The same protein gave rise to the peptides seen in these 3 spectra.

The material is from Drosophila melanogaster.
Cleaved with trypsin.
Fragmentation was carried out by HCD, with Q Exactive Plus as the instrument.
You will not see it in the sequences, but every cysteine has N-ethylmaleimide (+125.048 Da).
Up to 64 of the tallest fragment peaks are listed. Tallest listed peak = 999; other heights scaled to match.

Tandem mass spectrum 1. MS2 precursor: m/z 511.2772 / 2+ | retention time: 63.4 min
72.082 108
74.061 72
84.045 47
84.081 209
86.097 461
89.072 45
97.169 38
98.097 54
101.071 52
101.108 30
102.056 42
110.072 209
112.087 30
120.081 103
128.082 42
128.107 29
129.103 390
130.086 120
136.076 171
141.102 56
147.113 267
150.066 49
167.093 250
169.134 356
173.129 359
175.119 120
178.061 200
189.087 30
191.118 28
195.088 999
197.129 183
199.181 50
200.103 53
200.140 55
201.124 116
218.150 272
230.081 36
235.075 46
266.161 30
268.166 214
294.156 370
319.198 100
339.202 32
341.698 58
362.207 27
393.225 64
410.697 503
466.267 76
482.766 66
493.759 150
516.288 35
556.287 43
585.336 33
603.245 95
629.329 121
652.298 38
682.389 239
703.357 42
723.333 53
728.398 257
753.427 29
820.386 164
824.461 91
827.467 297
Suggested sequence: GHVVYFTAK (0.99)
Ion assignments: immonium V 72.082, immonium T 74.061, immonium K-NH3 84.081, immonium K 101.108, immonium H 110.072, immonium F 120.081, y1-H2O 129.103, y1-NH3 130.086, immonium Y 136.076, y1 147.113, a2 167.093, b2 195.088, y2-H2O 200.140, y2-NH3 201.124, y2 218.150, a3 266.161, b3 294.156, y3 319.198, int(VVY) 362.207, b4 393.225, y4 466.267, y8(2+) 482.766, b5 556.287, y5 629.329, b6 703.357, y6 728.398, y7 827.467

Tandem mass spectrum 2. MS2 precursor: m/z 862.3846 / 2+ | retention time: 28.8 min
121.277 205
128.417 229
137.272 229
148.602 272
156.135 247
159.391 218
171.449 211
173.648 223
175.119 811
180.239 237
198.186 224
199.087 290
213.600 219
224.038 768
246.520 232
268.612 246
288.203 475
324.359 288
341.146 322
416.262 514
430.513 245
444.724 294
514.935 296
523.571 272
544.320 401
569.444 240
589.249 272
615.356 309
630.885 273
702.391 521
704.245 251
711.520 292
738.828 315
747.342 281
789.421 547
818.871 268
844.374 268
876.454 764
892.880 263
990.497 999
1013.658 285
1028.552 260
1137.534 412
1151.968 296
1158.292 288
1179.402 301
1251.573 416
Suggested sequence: ETQNNM[Oxidation]NSSSAQQLR (0.99)
Ion assignments: y1 175.119, y2 288.203, b3-H2O 341.146, y3 416.262, y4 544.320, y5 615.356, y6 702.391, y13-NH3(2+) 738.828, y13(2+) 747.342, y7 789.421, y8 876.454, y9 990.497, y10 1137.534, y11 1251.573

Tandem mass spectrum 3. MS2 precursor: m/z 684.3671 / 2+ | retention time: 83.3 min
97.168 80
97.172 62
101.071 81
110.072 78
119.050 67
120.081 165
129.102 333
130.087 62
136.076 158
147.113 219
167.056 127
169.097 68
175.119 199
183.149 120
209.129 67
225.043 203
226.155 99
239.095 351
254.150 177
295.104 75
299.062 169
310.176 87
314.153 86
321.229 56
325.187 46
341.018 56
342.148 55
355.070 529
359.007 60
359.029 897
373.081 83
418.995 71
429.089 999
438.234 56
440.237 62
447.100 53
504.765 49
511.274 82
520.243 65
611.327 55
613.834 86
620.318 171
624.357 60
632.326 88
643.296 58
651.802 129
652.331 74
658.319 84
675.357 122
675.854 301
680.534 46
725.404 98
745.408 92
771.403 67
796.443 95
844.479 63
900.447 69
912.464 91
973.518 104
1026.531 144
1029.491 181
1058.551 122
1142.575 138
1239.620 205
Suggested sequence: KPIEEIGYQYK (0.99)
Ion assignments: immonium Q 101.071, y1-H2O 129.102, y1-NH3 130.087, immonium Y 136.076, y1 147.113, b2-NH3 209.129, b2 226.155, y2 310.176, b3-H2O 321.229, y3 438.234, y10(2+) 620.318, y5 658.319, prec-H2O(2+) 675.357, prec-NH3(2+) 675.854, y6 771.403, y7 900.447, y8 1029.491, b9 1058.551, y9 1142.575, y10 1239.620

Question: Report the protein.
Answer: Histone-lysine N-methyltransferase eggless (egg, Q32KD2).

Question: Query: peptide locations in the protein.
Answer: ETQNNMNSSSAQQLR (684-698), GHVVYFTAK (785-793), KPIEEIGYQYK (977-987).

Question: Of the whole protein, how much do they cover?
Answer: Sequence coverage is 3% (35 of 1262 residues).